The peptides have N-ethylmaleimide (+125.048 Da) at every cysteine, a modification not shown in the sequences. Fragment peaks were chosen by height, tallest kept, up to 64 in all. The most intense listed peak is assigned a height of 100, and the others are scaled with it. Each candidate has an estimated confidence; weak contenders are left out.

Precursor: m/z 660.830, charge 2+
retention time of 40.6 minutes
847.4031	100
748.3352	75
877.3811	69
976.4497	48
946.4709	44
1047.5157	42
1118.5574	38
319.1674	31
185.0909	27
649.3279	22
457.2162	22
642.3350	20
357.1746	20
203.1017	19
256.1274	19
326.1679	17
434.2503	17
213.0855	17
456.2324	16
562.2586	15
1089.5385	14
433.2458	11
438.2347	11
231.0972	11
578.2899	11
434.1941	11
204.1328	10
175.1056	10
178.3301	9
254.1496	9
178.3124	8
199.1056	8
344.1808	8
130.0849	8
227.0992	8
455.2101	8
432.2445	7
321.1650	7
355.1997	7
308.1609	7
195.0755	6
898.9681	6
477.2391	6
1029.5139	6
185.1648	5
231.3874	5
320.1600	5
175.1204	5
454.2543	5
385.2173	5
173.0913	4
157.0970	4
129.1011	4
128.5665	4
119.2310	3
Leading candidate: TTATVVWQDGSR
Assignment confidence: 0.99
PTMs: none
Chemical formula: C56H89N17O20
Bonds covered: 9 of 11
Measured neutral mass: 1319.645 Da
Order taken from the database: G10-S11
Peak identities:
847.4031	100 [y7]
748.3352	75 [y6]
877.3811	69 [?]
976.4497	48 [?]
946.4709	44 [y8]
1047.5157	42 [y9]
1118.5574	38 [y10]
319.1674	31 [y3]
185.0909	27 [b2-18]
649.3279	22 [?]
457.2162	22 [?]
642.3350	20 [?]
357.1746	20 [b4-18]
203.1017	19 [b2]
256.1274	19 [b3-18]
326.1679	17 [?]
434.2503	17 [?]
213.0855	17 [?]
456.2324	16 [?]
562.2586	15 [y5]
1089.5385	14 [?]
433.2458	11 [?]
438.2347	11 [?]
231.0972	11 [?]
578.2899	11 [?]
434.1941	11 [y4]
204.1328	10 [?]
175.1056	10 [a2]
178.3301	9 [?]
254.1496	9 [?]
178.3124	8 [?]
199.1056	8 [?]
344.1808	8 [?]
130.0849	8 [?]
227.0992	8 [?]
455.2101	8 [?]
432.2445	7 [?]
321.1650	7 [?]
355.1997	7 [?]
308.1609	7 [?]
195.0755	6 [?]
898.9681	6 [?]
477.2391	6 [?]
1029.5139	6 [y9-18]
185.1648	5 [?]
231.3874	5 [?]
320.1600	5 [?]
175.1204	5 [y1]
454.2543	5 [?]
385.2173	5 [?]
173.0913	4 [int TA]
157.0970	4 [?]
129.1011	4 [?]
128.5665	4 [?]
119.2310	3 [?]
Probable co-eluting peptide: ETIVCATTNSR, charge 2, m/z 660.32; its peaks: b2 231.0972, b3 344.1808, y4 477.2391, y5 578.2899, y6 649.3279, y7 877.3811, y8 976.4497, y9 1089.5385

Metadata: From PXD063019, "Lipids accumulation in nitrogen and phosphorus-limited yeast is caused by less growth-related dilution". Organisms in this study: Yarrowia lipolytica and Rhodotorula toruloides. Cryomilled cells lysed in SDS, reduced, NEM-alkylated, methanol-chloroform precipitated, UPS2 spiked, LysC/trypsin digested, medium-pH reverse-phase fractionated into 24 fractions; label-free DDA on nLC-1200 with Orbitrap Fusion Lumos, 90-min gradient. The sample: strain: IFO0880; material: cells; method: label-free data-dependent acquisition, Orbitrap Fusion Lumos. The digestion used trypsin. The fragments were produced by HCD.